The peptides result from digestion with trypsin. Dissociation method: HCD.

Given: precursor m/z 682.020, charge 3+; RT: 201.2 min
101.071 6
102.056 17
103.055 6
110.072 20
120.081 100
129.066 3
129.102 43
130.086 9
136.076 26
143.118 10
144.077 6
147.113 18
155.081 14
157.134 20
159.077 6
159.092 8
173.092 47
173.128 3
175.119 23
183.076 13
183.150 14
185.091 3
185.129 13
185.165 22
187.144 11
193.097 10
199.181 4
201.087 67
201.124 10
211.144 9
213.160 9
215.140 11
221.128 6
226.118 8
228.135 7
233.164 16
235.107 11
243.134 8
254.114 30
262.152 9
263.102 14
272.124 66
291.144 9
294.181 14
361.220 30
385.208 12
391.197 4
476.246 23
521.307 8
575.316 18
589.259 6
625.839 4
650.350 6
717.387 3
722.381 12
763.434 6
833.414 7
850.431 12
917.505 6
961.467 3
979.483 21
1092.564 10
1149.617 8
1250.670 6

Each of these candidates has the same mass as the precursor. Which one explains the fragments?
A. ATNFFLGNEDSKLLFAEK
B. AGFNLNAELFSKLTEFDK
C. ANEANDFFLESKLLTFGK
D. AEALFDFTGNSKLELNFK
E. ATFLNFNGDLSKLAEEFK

D (AEALFDFTGNSKLELNFK).

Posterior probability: 0.99
Fragment assignments: 120.081: F immonium, 201.087: b2, 272.124: b3, 173.092: a2, 129.102: y1-H2O, 254.114: b3-H2O, 157.134: int. AL-CO, 575.316: y10++, 147.113: y1, 102.056: E immonium, 294.181: y2, 263.102: int. FD, 183.076: b2-H2O, 185.129: int. AL, 385.208: b4, 235.107: int. FD-CO, 215.140: int. LE-CO, 130.086: y1-NH3, 243.134: int. LE, 1149.617: y10, 521.307: y4, 228.135: int. LN, 1250.670: y11, 159.077: int. TG, 763.434: y6, 650.350: y5, 391.197: y3-NH3, 625.839: y11++